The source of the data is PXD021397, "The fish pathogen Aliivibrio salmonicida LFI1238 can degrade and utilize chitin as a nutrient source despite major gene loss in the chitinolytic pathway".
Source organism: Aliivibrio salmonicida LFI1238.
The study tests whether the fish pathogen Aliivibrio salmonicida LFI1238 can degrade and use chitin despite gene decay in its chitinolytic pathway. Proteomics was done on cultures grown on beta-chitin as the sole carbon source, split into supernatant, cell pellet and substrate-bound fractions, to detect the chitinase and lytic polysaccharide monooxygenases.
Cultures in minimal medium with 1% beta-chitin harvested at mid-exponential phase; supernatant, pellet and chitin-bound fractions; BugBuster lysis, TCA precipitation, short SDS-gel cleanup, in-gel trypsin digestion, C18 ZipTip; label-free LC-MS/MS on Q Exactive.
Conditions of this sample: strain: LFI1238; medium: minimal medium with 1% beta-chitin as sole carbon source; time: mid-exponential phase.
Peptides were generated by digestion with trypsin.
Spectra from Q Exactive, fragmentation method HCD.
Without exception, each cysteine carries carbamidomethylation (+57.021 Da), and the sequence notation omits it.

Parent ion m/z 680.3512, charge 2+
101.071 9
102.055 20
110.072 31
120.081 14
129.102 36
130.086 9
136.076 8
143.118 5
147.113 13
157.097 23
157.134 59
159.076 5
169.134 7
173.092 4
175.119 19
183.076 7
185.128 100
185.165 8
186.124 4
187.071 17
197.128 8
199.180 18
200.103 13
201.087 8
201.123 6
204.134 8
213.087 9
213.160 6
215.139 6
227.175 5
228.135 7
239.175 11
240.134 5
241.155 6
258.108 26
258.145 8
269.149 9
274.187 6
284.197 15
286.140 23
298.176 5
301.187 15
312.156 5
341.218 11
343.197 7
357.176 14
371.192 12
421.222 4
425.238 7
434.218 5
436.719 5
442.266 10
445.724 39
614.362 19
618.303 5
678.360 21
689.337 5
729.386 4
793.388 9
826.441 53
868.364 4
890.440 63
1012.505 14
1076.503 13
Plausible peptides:
#1 ALVGEPDGSIM[Oxidation]VR - 99%
Modified residues: oxidation on M11
Chemical formula: C57H98N16O20S
Calculated monoisotopic mass: 1358.6864 Da
Error: +1.1 ppm
Cleavages seen: 9 of 12
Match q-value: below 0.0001
Source protein: Porphobilinogen deaminase (hemC, B6EPK1)
Position in protein: 262-274
Precursor neutral mass: 1358.688 Da
Residues the ladder does not order: A1-L2, G8-I10
Peak assignments: y1 at 175.12, y2 at 274.19, y3 at 421.22, y6 at 678.36, y7 at 793.39, y8 at 890.44, y8^2 at 445.72, y10 at 1076.50, b2 at 185.13, b3 at 284.20, b4 at 341.22, y6-64 at 614.36, y7-64 at 729.39, y8-64 at 826.44, y8-18^2 at 436.72, y10-64 at 1012.51, a2 at 157.13, int. GSI-18 at 240.13, int. GSI at 258.15, int. VGE at 286.14, E immonium at 102.06